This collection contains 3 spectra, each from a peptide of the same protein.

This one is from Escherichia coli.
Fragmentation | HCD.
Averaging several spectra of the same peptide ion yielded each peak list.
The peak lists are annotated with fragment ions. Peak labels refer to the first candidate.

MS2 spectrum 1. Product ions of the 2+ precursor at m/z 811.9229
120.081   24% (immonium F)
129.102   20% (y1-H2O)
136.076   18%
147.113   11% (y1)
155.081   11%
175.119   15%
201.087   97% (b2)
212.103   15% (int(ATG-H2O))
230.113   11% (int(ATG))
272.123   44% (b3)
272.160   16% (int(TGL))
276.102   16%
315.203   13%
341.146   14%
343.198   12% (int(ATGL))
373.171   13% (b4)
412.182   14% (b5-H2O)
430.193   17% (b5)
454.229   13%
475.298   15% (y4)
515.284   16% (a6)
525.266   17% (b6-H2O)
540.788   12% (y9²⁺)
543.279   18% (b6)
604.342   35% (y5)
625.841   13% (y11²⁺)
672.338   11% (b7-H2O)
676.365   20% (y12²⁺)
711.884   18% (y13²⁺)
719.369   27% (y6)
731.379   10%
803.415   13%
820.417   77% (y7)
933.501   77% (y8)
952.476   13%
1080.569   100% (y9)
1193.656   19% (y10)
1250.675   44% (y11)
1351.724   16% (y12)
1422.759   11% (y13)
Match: AEATGLFLTDETARK (0.99)

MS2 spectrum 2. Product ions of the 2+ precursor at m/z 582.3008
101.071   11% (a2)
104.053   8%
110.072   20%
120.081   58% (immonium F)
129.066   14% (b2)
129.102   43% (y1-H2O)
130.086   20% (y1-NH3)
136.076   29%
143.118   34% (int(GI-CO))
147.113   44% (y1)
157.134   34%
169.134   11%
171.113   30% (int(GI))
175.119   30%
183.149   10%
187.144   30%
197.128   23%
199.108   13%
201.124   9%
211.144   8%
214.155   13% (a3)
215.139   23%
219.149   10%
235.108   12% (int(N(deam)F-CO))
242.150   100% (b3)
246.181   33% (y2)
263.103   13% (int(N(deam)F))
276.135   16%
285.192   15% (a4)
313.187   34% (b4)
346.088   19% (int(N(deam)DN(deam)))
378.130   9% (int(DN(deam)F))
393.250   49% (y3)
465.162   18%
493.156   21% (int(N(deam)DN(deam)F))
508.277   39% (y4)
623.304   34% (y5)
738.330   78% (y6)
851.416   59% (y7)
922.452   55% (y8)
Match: AGIALN(deam)DN(deam)FVK (0.99)

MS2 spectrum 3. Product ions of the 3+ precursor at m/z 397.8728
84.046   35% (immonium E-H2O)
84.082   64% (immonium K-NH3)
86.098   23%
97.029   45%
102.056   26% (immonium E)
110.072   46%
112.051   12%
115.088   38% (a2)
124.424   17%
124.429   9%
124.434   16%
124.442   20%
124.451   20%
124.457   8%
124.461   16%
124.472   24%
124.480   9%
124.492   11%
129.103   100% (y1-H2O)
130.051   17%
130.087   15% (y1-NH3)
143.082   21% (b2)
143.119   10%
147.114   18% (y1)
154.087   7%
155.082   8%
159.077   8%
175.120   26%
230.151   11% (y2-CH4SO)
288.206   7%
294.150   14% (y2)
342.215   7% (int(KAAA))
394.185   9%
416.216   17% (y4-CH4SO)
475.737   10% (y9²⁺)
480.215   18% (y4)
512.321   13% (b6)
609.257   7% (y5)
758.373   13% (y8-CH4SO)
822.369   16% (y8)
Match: AAVKAAAEGEM(ox)K (0.99)

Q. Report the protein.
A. Glyceraldehyde-3-phosphate dehydrogenase A (gapA, P0A9B2).

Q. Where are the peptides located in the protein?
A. AEATGLFLTDETARK (94-108), AAVKAAAEGEMK (258-269), AGIALNDNFVK (297-307).

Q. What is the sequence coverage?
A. 38/331 residues (11%).